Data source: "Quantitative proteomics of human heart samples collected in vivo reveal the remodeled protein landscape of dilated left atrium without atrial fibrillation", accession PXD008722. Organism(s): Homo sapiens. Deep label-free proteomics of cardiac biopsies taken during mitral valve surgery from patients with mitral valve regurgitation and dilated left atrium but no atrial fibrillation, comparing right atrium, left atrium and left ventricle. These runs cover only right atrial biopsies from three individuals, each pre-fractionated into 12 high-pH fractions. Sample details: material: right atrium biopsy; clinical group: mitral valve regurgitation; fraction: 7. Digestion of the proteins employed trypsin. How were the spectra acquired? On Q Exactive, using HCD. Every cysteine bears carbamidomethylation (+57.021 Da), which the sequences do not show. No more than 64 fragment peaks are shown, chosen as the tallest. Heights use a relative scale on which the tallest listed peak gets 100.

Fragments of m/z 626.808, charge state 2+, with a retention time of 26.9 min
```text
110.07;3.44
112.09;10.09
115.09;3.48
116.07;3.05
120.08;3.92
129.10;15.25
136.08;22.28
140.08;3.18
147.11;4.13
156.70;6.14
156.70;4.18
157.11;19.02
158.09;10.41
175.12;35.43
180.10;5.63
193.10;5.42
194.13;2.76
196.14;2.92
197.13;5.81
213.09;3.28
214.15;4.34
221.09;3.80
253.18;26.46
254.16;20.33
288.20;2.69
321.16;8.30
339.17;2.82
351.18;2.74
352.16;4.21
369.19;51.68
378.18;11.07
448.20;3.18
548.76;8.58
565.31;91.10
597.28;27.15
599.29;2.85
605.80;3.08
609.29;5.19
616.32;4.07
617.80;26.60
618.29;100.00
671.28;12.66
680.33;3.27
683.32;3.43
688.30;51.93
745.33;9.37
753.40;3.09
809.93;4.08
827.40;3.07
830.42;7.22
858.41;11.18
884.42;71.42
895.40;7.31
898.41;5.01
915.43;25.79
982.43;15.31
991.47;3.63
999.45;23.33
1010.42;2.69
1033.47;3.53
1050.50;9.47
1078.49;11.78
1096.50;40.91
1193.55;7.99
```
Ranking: {"RPDGFDGLGYR": "almost certain"}
Elemental formula: C55H81N17O17 | Calculated mass: 1251.5996 Da | Explained intensity: 81% | Bonds covered: 10 of 10 | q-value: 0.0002 | Protein match: Mitochondrial outer membrane protein SLC25A46 (SLC25A46, Q96AG3) | Location: 5-15 | Measured neutral mass: 1251.601 Da | Order not shown by the fragments: none
Matched peaks: 112.09 = R-NH3 immonium, 120.08 = F immonium, 136.08 = Y immonium, 157.11 = y1-H2O, 158.09 = y1-NH3, 175.12 = y1, 193.10 = GY-CO internal, 213.09 = PD internal, 221.09 = GY internal, 254.16 = b2, 321.16 = y2-NH3, 351.18 = b3-H2O, 352.16 = b3-NH3, 369.19 = b3, 378.18 = y3-NH3, 548.76 = y10(2+), 565.31 = y5, 617.80 = precursor-H2O(2+), 618.29 = precursor-NH3(2+), 671.28 = b6-NH3, 680.33 = y6, 688.30 = b6, 745.33 = b7, 827.40 = y7, 830.42 = a8, 858.41 = b8, 884.42 = y8, 898.41 = b9-NH3, 915.43 = b9, 982.43 = y9-NH3, 999.45 = y9, 1050.50 = a10, 1078.49 = b10, 1096.50 = y10